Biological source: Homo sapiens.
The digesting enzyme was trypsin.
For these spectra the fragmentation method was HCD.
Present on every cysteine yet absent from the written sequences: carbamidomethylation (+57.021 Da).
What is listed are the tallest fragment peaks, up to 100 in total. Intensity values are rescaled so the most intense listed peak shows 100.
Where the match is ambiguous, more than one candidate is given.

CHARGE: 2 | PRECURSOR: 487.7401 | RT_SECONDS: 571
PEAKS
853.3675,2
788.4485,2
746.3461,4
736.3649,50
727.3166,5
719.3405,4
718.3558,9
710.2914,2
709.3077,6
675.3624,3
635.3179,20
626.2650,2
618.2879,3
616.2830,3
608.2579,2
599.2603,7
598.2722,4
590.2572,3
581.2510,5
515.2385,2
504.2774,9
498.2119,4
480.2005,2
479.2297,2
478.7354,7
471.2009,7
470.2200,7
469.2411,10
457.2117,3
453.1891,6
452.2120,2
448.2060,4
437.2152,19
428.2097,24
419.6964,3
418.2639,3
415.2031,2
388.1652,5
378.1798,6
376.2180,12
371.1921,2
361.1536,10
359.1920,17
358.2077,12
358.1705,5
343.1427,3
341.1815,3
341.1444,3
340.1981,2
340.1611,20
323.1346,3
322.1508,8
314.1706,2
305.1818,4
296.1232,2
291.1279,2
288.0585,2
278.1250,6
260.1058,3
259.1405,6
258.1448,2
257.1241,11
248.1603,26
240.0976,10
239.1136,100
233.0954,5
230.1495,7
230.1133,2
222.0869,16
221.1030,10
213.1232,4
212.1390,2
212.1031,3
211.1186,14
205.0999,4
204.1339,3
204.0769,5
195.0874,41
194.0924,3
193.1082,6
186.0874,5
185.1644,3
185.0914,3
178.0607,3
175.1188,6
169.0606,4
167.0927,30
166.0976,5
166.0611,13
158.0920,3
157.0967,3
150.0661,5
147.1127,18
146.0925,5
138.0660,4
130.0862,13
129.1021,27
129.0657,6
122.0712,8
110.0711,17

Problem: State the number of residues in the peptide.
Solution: The peptide is 8 residues long.

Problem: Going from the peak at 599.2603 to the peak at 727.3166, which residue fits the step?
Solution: For a gap of 128.0563, the match is glutamine (Q), with residue mass 128.0586.

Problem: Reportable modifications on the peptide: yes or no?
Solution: None to report.

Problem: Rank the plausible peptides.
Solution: THTMQQTK - 99%

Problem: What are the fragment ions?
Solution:
- 110.0711: H immonium
- 129.1021: y1-18
- 130.0862: y1-17
- 147.1127: y1
- 205.0999: internal TM-28
- 211.1186: a2
- 212.1031: internal QT-18
- 221.1030: b2-18
- 230.1133: internal QT
- 230.1495: y2-18
- 233.0954: internal TM
- 239.1136: b2
- 248.1603: y2
- 257.1241: internal QQ
- 260.1058: internal MQ
- 291.1279: b5-18^2
- 322.1508: b3-18
- 340.1611: b3
- 343.1427: internal TMQ-18
- 358.1705: internal QQT
- 358.2077: y3-18
- 359.1920: y3-17
- 361.1536: internal TMQ
- 376.2180: y3
- 388.1652: internal MQQ
- 428.2097: y7-18^2
- 437.2152: y7^2
- 453.1891: b4-18
- 471.2009: b4
- 478.7354: precursor-18^2
- 479.2297: precursor-17^2
- 498.2119: internal HTMQ
- 504.2774: y4
- 581.2510: b5-18
- 599.2603: b5
- 618.2879: y5-17
- 635.3179: y5
- 709.3077: b6-18
- 710.2914: b6-17
- 718.3558: y6-18
- 719.3405: y6-17
- 727.3166: b6
- 736.3649: y6

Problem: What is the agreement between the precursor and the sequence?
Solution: Calculated m/z 487.7398 implies an error of +0.5 ppm.